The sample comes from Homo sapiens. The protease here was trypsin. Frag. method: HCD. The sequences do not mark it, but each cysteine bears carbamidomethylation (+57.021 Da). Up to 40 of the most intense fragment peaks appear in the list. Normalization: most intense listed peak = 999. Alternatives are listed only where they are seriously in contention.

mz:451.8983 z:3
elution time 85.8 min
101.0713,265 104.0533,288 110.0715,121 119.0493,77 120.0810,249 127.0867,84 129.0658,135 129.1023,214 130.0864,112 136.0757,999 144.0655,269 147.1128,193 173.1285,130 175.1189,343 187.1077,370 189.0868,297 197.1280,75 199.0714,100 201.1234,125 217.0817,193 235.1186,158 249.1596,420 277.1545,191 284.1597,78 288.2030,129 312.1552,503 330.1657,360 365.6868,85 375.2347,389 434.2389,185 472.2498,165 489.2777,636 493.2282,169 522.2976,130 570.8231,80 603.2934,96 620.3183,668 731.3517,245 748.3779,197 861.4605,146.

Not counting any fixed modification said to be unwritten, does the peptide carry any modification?
Yes, list deamidation on N1.

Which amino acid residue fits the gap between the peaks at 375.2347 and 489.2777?
The residue matching the gap of 114.0430 is asparagine (N), residue mass 114.0429.

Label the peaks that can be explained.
[(175.1189, "y1 +R"), (288.2030, "y2 +L"), (375.2347, "y3 +S"), (489.2777, "y4 +N"), (620.3183, "y5 +M"), (748.3779, "y6 +Q"), (861.4605, "y7 +L"), (217.0817, "b2 +N[Deamidated]T"), (330.1657, "b3 +L"), (493.2282, "b4 +Y"), (472.2498, "y4-17"), (603.2934, "y5-17"), (731.3517, "y6-17"), (365.6868, "y6-18^2"), (199.0714, "b2-18"), (312.1552, "b3-18"), (189.0868, "a2"), (173.1285, "internal SL-28"), (201.1234, "internal SL"), (249.1596, "internal LY-28"), (277.1545, "internal LY"), (101.0713, "immonium Q"), (104.0533, "immonium M"), (136.0757, "immonium Y")]

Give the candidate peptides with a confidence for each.
N[Deamidated]TLYLQMNSLR
How sure: 99%
Also possible: none

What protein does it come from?
Immunoglobulin heavy variable 3-30-5 (IGHV3-30-5, P0DP03), residues 96 to 106 (not unique: other genes encoding it, 7).

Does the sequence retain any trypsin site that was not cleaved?
None.

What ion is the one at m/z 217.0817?
m/z 217.0817 is assigned as b2, that is, the first 2 residues (NT), charge 1+.

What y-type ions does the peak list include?
y1, y2, y3, y4, y5, y6 and y7.